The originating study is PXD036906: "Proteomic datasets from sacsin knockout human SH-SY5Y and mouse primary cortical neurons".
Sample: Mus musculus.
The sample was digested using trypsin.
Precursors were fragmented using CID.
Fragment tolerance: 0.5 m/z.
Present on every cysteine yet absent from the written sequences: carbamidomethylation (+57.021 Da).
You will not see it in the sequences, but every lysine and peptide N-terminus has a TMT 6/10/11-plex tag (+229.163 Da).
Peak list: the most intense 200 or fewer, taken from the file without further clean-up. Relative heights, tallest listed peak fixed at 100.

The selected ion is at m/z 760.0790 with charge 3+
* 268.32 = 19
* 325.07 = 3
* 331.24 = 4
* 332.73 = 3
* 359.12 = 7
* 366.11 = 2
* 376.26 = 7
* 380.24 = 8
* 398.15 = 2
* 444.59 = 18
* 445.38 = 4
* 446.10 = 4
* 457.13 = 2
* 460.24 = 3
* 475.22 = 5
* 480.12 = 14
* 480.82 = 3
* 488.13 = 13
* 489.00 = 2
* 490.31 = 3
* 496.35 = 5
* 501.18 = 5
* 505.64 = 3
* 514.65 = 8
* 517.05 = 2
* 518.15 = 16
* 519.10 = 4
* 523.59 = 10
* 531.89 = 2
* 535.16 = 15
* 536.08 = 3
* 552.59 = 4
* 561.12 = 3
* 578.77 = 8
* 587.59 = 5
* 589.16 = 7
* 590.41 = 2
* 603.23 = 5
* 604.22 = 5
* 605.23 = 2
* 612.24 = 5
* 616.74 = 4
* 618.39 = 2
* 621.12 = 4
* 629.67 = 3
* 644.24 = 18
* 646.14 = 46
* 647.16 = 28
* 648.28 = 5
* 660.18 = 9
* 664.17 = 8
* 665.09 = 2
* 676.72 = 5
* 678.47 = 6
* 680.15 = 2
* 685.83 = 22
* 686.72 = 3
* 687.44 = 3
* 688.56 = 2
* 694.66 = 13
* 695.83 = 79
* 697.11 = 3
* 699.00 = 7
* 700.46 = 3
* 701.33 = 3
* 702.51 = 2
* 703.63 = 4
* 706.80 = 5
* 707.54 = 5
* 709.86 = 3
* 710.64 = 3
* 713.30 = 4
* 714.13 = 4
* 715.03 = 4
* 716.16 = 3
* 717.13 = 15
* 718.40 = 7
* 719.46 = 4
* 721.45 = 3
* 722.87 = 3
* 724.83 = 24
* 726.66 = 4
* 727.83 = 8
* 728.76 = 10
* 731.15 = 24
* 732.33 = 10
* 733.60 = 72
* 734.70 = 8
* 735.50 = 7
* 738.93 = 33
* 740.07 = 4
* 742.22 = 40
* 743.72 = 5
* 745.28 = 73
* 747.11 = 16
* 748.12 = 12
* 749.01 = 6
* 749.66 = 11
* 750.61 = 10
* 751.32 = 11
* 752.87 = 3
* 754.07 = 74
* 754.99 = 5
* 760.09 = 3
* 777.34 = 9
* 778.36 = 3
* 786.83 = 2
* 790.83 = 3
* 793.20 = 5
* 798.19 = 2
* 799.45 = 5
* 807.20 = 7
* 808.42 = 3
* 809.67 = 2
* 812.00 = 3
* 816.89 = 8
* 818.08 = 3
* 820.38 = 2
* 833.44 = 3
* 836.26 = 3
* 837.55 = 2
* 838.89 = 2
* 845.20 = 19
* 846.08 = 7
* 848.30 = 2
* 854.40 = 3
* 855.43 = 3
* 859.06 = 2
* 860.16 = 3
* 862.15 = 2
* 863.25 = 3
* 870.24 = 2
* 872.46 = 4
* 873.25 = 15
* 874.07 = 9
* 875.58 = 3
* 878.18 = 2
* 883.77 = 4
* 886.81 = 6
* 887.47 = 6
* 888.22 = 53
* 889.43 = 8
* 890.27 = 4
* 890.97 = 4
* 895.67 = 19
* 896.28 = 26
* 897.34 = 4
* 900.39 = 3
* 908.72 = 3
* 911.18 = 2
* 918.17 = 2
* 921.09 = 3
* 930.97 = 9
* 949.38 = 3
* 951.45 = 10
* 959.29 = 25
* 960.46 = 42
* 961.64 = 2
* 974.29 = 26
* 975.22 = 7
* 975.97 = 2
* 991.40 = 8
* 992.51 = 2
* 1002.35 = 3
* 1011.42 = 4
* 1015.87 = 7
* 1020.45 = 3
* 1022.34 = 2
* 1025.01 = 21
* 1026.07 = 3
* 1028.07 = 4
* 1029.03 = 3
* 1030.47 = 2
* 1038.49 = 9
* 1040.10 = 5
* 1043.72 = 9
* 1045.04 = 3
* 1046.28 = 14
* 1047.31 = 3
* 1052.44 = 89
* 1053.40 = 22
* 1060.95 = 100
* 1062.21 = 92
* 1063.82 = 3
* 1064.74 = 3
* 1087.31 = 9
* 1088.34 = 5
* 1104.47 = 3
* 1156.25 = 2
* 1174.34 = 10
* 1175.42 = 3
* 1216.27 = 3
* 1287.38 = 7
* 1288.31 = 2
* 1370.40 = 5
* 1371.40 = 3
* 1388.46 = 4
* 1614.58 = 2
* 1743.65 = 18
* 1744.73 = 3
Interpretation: EETGIEASQLTIIEGFRR (prob. 99%)
Modified residues: only the fixed ones | Chemical formula: C96[13C]4H165N26[15N]O33 | Calculated mass: 2277.2168 Da | Precursor error: -0.7 ppm | Explained intensity: 43% | Backbone bonds with an ion: 14 of 17 | Protein: Bis(5'-nucleosyl)-tetraphosphatase [asymmetrical] (Nudt2, P56380) | Taxon: Mus musculus | Observed mass: 2277.215 Da | Order taken from the database: I5-E6, G15-R17
Peak identities:
y4++	268.32
b1	359.12
b6++	444.59
b7++	480.12
b2	488.13
b2 M+1	489.00
y4-NH3	518.15
y4-NH3 M+1	519.10
y4	535.16
y4 M+1	536.08
b3	589.16
b10++	644.24
b4	646.14
y11++	660.18
y5	664.17
y5 M+1	665.09
b11-H2O++	685.83
b11++	694.66
y12++	695.83
a5	731.15
b12-H2O++	742.22
b12++ or y13-H2O++	751.32
precursor-H2O+++	754.07
y6	777.34
y6 M+1	778.36
y15++	845.20
y7-NH3	873.25
y7-NH3 M+1	874.07
b6	888.22
y16++	896.28
y17-H2O++	951.45
b7	959.29
y17++	960.46
b16++ or y8-NH3	974.29
y8	991.40
y8 M+1	992.51
b8	1046.28
b8 M+1	1047.31
b17++	1052.44
y9	1104.47
b9	1174.34
b9 M+1	1175.42
b11	1388.46
b14	1743.65
b14 M+1	1744.73